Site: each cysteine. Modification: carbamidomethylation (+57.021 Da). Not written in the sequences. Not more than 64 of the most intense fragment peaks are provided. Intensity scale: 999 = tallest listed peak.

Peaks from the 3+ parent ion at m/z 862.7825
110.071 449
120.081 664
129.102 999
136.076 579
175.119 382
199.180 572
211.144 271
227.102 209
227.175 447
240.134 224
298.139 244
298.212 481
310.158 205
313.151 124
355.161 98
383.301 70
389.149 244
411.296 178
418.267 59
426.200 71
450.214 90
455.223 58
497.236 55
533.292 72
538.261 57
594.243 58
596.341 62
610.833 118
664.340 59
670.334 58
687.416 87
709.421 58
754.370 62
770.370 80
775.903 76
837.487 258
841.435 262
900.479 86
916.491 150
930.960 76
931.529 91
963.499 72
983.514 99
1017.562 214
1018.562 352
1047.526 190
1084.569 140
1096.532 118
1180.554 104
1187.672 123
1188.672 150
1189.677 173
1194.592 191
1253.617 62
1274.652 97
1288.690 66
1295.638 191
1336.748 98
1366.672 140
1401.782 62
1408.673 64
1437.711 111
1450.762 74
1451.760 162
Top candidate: LPIGNTIQPSQAATFMNDAIEKAR - almost certain
Mods: none
Mass error: -0.6 ppm
Intensity explained: 26%
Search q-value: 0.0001
Protein match: U4/U6 small nuclear ribonucleoprotein Prp3 (PRPF3, O43395)
Residues: 181-204
Species: Homo sapiens
Measured neutral mass: 2585.326 Da
Order not shown by the fragments: L1-P2, I3-T6, P9-Q11, N17-D18, A19-A23
Peak labels:
120.08	imm. F
175.12	y1
211.14	b2
837.49	b8
1194.59	y10
1295.64	y11
1047.53	y9
916.49	y8
1366.67	y12
313.15	internal QPS
1437.71	y13
687.42	y6
930.96	y17-NH3^2+
596.34	b6
455.22	internal PSQAA
709.42	b7

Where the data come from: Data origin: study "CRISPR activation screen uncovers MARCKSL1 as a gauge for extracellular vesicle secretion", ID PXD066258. The sample was taken from Homo sapiens. Cleavage enzyme: trypsin. Fragmentation method: HCD.